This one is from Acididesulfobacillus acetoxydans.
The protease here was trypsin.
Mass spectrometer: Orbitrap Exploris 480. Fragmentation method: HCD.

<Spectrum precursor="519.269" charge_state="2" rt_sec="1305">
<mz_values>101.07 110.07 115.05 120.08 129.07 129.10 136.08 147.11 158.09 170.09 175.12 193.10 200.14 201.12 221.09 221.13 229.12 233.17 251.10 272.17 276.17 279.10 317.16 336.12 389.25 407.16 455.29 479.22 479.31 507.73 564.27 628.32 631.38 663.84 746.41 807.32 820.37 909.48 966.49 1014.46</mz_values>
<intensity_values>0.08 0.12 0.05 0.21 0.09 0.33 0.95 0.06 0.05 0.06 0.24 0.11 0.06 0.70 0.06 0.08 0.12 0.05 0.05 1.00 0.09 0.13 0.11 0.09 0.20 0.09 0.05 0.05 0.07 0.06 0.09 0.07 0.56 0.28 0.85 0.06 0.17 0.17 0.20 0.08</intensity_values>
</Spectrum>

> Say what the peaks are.
175.12 y1 +R; 276.17 y2 +T; 389.25 y3 +L; 631.38 y5 +LE; 746.41 y6 +D; 909.48 y7 +Y; 966.49 y8 +G; 129.07 b2 +AG; 407.16 b4 +YD; 158.09 y1-17; 101.07 a2; 193.10 int(GY-28); 201.12 int(DL-28); 221.09 int(GY); 229.12 int(DL); 251.10 int(YD-28); 279.10 int(YD); 336.12 int(GYD); 136.08 imm. Y

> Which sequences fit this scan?
AGYDLELTR
Match probability: 99%

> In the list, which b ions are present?
b2 and b4.

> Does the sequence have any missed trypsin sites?
No missed sites.

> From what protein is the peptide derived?
Imidazole glycerol phosphate synthase subunit HisF (hisF, A0A8S0Y3U1), residues 181 to 189.

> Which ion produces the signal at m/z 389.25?
The signal at m/z 389.25 is annotated y3: the last 3 residues (LTR), charge 1+.